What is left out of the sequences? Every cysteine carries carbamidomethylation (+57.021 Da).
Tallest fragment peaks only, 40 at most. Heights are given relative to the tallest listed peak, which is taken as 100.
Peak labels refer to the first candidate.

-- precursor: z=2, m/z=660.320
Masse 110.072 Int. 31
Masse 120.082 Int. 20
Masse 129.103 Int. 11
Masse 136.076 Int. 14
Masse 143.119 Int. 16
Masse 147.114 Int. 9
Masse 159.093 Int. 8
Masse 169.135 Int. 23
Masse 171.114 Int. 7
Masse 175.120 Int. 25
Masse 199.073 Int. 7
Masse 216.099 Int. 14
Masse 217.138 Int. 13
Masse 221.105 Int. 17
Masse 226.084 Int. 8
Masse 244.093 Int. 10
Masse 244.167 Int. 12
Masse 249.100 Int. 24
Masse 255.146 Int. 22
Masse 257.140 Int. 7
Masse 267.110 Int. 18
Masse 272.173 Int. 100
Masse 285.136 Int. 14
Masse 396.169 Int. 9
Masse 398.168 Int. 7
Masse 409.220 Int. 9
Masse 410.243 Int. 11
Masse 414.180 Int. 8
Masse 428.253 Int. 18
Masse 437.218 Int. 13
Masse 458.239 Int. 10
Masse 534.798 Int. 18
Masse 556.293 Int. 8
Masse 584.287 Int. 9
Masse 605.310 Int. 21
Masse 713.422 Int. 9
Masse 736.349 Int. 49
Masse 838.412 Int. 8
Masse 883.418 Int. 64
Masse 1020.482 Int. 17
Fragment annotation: 110.072 imm. H, 120.082 imm. F, 143.119 a2, 171.114 b2, 175.120 y1, 249.100 int(EH-H2O), 255.146 y2-NH3, 257.140 int(HF-CO), 267.110 int(EH), 272.173 y2, 285.136 int(HF), 396.169 int(EHF-H2O), 409.220 a4, 414.180 int(EHF), 437.218 b4, 458.239 y4, 556.293 a5, 584.287 b5, 605.310 y5, 736.349 y6, 883.418 y7, 1020.482 y8
Proposed sequence: GIEHFMFGEPR, 99%
Modifications: none
Calculated mass: 1318.6128 Da
Intensity explained: 70%
Backbone bonds with an ion: 8 of 10
Protein's organism: Homo sapiens
Neutral mass: 1318.625 Da
Order not fixed by the main ion series: G1-I2, G8-E9

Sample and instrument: The sample was obtained from Homo sapiens. Fragment ions were generated by HCD.